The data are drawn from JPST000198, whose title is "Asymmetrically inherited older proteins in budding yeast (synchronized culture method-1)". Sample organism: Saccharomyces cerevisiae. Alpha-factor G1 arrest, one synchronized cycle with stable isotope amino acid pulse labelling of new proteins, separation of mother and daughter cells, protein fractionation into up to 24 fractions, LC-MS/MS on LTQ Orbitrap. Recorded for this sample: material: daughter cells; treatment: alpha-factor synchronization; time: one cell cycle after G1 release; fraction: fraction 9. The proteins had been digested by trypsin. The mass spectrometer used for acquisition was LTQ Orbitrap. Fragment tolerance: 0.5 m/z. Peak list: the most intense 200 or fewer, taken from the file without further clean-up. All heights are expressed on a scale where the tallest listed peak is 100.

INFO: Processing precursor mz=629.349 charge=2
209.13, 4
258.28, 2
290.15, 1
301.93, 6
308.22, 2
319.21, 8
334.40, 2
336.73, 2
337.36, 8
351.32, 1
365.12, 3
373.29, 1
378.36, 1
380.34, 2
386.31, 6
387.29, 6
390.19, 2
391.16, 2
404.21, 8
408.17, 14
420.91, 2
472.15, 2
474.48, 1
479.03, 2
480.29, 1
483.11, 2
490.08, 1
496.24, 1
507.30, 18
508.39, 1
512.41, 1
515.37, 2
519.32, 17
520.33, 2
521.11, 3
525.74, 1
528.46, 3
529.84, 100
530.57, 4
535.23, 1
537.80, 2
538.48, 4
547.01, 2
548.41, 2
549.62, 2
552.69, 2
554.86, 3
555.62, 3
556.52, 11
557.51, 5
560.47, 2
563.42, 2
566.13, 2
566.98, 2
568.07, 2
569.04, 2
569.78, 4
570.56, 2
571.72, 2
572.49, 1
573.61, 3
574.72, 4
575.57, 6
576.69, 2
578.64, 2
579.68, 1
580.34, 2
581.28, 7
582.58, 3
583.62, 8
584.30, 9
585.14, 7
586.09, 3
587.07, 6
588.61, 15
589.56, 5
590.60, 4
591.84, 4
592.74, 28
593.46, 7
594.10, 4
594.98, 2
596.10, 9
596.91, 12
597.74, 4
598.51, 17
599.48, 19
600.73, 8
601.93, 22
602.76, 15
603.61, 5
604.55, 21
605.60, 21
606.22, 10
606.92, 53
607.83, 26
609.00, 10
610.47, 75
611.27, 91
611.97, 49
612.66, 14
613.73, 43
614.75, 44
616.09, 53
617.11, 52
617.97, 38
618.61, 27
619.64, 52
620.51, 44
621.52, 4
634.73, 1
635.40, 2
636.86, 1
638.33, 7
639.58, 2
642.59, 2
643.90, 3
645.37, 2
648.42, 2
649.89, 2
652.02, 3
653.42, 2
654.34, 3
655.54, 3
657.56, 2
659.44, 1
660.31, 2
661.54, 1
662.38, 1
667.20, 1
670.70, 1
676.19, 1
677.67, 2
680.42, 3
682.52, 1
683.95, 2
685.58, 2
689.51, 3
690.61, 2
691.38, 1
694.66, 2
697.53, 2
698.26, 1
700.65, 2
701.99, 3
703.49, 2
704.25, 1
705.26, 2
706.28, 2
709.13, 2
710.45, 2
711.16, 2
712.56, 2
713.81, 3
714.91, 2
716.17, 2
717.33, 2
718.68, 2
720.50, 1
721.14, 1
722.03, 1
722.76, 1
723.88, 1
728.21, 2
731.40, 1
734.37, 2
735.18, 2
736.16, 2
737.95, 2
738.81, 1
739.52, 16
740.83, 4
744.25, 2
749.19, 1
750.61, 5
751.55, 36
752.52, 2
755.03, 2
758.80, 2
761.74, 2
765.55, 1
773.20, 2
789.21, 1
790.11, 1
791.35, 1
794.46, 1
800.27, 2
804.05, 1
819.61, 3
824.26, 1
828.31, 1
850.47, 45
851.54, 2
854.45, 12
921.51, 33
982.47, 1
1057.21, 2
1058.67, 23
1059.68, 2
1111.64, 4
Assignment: AQHAVILDQEK[Label:13C(6)]
Match probability: 0.95
Molecular formula: C48[13C]6H90N16O18
Theoretical neutral mass: 1256.6820 Da
Explained intensity: 18%
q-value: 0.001
Peak labels:
319.21 → b3-18
380.34 → a4
408.17 → b4
507.30 → b5
508.39 → b5 isotope
529.84 → y9^2
638.33 → y5
751.55 → y6
752.52 → y6 isotope
850.47 → y7
851.54 → y7 isotope
921.51 → y8
1058.67 → y9
1059.68 → y9 isotope